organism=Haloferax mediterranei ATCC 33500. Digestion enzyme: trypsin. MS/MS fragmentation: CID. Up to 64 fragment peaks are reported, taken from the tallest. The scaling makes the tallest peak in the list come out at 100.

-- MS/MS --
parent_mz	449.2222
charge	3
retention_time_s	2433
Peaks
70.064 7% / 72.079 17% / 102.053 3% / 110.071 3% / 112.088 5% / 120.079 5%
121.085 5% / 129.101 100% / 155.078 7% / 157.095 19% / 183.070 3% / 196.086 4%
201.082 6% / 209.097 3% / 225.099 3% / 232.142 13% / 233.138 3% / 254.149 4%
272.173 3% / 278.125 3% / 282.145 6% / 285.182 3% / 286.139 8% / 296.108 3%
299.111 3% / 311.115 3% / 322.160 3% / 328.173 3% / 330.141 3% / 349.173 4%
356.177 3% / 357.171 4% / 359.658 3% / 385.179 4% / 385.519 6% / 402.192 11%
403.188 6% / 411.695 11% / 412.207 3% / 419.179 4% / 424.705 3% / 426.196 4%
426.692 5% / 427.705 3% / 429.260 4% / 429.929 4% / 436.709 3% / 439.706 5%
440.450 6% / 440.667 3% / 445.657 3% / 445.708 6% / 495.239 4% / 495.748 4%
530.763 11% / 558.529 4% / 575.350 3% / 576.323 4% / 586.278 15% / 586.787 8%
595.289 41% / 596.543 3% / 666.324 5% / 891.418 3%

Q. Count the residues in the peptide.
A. Number of residues: 13.

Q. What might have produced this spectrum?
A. GVEAVSHAFTDGR (secure, 99%)

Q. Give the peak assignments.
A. 232.142 (y2), 595.289 (y5), 666.324 (y6), 402.192 (y7 2+), 445.708 (y8 2+), 495.239 (y9 2+), 530.763 (y10 2+), 157.095 (b2), 286.139 (b3), 357.171 (b4), 586.278 (b12 2+), 330.141 (y3-NH3), 436.709 (y8-H2O 2+), 129.101 (a2), 225.099 (internal SH), 72.079 (V immonium), 110.071 (H immonium), 112.088 (R-NH3 immonium), 120.079 (F immonium)

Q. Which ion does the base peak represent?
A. The signal at m/z 129.101 corresponds to a2, namely the first 2 residues (GV), charge 1+, minus CO.

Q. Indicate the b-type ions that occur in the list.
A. b2, b3, b4 and b12.

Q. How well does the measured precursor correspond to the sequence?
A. The theoretical value, m/z 449.2214, yields a relative error of +1.9 ppm.

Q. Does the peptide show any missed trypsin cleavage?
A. No.